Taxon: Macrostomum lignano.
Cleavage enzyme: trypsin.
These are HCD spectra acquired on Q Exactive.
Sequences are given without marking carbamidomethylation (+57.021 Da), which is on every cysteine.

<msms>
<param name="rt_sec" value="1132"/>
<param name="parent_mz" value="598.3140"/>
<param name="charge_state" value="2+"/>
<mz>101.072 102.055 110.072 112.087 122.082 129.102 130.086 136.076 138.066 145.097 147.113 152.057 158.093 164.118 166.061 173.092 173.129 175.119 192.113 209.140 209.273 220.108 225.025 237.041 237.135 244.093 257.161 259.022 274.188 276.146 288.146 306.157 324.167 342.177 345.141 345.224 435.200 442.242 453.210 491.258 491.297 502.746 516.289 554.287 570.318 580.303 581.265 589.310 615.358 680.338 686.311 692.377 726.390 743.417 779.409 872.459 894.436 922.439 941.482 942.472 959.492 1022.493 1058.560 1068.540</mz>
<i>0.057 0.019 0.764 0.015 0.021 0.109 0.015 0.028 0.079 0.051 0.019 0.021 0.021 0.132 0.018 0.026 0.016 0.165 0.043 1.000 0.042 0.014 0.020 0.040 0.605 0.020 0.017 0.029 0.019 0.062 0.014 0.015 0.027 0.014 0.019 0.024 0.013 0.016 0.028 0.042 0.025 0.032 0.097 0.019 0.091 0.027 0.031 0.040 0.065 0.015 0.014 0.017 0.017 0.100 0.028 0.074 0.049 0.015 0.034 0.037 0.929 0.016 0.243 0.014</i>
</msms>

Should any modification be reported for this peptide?
No.

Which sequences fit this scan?
HVSEQVGNAVR
Reliability: very high

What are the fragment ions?
101.072 Q immonium | 102.055 E immonium | 110.072 H immonium | 112.087 R-NH3 immonium | 158.093 y1-NH3+ | 175.119 y1+ | 209.140 a2+ | 237.135 b2+ | 257.161 y2-NH3+ | 274.188 y2+ | 306.157 b3-H2O+ | 324.167 b3+ | 342.177 int(VGNA) | 345.141 int(SEQ) | 345.224 y3+ | 435.200 b4-H2O+ | 442.242 y4-NH3+ | 453.210 b4+ | 502.746 b10-NH3++ | 516.289 y5+ | 581.265 b5+ | 589.310 prec-H2O++ | 615.358 y6+ | 680.338 b6+ | 726.390 y7-NH3+ | 743.417 y7+ | 872.459 y8+ | 922.439 b9+ | 941.482 y9-H2O+ | 942.472 y9-NH3+ | 959.492 y9+ | 1058.560 y10+

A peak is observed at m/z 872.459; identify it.
The peak at m/z 872.459 is assigned to y8+, which represents the last 8 residues (EQVGNAVR), charge 1+.

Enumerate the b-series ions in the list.
b2, b3, b4, b5, b6 and b9.